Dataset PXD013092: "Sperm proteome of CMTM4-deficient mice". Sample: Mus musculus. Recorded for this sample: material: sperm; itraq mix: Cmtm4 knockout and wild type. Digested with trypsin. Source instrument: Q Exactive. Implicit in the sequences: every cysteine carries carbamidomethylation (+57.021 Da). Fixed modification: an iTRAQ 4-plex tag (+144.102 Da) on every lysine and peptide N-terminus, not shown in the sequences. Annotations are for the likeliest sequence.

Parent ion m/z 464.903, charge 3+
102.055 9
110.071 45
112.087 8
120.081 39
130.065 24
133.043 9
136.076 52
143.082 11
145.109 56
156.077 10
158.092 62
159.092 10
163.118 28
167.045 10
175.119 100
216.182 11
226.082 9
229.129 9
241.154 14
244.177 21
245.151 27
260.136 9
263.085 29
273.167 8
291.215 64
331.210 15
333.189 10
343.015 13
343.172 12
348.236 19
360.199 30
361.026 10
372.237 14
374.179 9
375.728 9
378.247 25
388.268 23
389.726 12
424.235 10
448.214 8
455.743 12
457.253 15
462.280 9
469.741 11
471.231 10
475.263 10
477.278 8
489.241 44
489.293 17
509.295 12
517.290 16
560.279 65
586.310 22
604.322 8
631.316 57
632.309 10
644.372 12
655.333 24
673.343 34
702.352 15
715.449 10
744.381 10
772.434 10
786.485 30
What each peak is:
y1 +R	175.119
y3 +NA	360.199
y4 +E	489.241
y5 +A	560.279
y6 +A	631.316
y7 +A	702.352
b1 +V	244.177
b2 +S	331.210
b3 +W	517.290
b4 +S	604.322
y1-NH3	158.092
y2-NH3	229.129
y3-NH3	343.172
y4-H2O	471.231
b4-H2O	586.310
b5-H2O	673.343
b6-H2O	744.381
a1	216.182
a3	489.293
internal AA	143.082
imm(E)	102.055
imm(R-NH3)	112.087
imm(W)	159.092
whole tag	145.109
Possible identities:
1. VSWSSAAAENAR - firm
Mods: only the fixed ones
Chemical formula: C56[13C]3H93N18[15N]O20
Theoretical neutral mass: 1391.6915 Da
Matched intensity: 48%
Bonds covered: 10 of 11
Protein: Cysteine-rich secretory protein 4 (Crisp4, E9PVG4)
Organism: Mus musculus
Precursor neutral mass: 1391.687 Da
Order not fixed by the main ion series: N10-A11